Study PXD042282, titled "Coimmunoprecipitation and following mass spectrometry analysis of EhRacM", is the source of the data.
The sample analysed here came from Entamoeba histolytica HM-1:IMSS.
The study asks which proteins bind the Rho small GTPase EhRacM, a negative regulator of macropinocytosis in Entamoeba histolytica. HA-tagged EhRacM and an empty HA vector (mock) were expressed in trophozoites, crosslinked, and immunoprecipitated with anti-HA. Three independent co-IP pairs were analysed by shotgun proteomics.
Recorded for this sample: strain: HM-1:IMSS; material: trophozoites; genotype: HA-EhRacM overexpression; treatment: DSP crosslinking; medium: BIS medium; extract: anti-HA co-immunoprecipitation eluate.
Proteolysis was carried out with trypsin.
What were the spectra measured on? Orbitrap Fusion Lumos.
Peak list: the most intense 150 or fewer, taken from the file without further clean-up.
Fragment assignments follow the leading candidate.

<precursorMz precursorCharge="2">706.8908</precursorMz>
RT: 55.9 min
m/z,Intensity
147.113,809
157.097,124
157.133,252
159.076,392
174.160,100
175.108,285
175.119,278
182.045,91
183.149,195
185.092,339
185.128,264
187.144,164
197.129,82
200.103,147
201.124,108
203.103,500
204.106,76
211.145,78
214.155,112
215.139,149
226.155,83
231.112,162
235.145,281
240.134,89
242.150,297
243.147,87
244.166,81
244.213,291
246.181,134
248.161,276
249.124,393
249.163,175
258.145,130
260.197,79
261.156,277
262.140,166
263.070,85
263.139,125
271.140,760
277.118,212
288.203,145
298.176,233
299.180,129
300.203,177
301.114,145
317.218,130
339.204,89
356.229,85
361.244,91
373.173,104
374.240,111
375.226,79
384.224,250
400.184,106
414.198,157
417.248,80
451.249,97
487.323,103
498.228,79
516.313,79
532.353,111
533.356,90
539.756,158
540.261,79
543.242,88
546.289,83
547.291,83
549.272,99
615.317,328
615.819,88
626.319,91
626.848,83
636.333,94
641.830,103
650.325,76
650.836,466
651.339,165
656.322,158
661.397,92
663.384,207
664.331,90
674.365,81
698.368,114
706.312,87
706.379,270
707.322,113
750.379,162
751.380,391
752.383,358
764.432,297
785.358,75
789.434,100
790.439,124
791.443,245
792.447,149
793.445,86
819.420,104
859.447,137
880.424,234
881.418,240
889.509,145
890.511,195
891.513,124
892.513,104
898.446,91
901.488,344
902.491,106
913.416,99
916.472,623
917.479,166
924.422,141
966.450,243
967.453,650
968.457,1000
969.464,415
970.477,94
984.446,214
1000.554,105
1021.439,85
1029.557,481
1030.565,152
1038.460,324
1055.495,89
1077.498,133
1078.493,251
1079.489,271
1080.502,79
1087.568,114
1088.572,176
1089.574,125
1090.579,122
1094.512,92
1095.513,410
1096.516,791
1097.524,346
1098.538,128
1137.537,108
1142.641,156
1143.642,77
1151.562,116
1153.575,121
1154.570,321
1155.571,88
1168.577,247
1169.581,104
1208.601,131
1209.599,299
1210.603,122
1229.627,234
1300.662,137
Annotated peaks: 147.113 y1 +K, 261.156 y2 +N, 374.240 y3 +L, 487.323 y4 +L, 859.447 y7 +NEE, 916.472 y8 +G, 1029.557 y9 +I, 1142.641 y10 +I, 271.140 b3 +AAQ, 384.224 b4 +I, 356.229 y3-H2O, 626.848 y11-H2O²⁺, 243.147 a3, 917.479 y8 13C, 1030.565 y9 13C, 1143.642 y10 13C
First choice: AAQIIGNEELLNK, 99%
Modifications: none | Elemental formula: C61H105N17O21 | Calculated mass: 1411.7671 Da | Error: -0.0 ppm | Explained intensity: 15% | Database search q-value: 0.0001 | Protein's organism: Entamoeba histolytica | Measured neutral mass: 1411.767 Da | Order not shown by the fragments: A1-Q3, N7-E9